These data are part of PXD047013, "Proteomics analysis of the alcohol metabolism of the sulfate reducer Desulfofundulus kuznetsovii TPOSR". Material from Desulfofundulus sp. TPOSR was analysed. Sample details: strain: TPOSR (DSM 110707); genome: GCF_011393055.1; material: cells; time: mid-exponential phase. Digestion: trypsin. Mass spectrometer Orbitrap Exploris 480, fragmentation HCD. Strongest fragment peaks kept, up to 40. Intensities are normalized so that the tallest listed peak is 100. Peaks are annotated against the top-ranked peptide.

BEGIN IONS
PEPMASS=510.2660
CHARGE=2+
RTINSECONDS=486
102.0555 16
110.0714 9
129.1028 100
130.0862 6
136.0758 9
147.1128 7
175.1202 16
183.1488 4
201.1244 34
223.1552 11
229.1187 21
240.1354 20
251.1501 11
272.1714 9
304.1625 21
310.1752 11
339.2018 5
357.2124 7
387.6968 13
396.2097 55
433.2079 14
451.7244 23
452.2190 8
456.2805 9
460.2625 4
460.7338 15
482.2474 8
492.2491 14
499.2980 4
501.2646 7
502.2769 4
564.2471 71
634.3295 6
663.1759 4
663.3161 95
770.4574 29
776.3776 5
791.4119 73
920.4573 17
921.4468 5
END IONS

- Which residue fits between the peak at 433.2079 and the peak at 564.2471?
  Between the peaks lies a gap of 131.0392, matching methionine (M), for which the residue mass is 131.0405.

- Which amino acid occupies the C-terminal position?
  Residue: arginine (R).

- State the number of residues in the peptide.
  Its length is 8 residues.

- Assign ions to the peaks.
  y1 = 175.1202, y2 = 304.1625, y3 = 433.2079, y4 = 564.2471, y5 = 663.3161, y6 = 791.4119, y6++ = 396.2097, y7 = 920.4573, y7++ = 460.7338, b2 = 229.1187, b3 = 357.2124, b4 = 456.2805, y6-NH3++ = 387.6968, y7-H2O++ = 451.7244, y7-NH3++ = 452.2190, b3-H2O = 339.2018, a2 = 201.1244, precursor-H2O++ = 501.2646, imm E = 102.0555

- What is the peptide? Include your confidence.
    VEKVMEER, 99%

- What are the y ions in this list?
  y1, y2, y3, y4, y5, y6 and y7.

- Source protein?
  Stage V sporulation protein T (spoVT, A0A6N7IPH8, Desulfofundulus thermobenzoicus), residues 102 to 109 (not unique: other genes encoding it, 1).

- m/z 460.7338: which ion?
  m/z 460.7338 represents y7++, namely the last 7 residues (EKVMEER), charge 2+.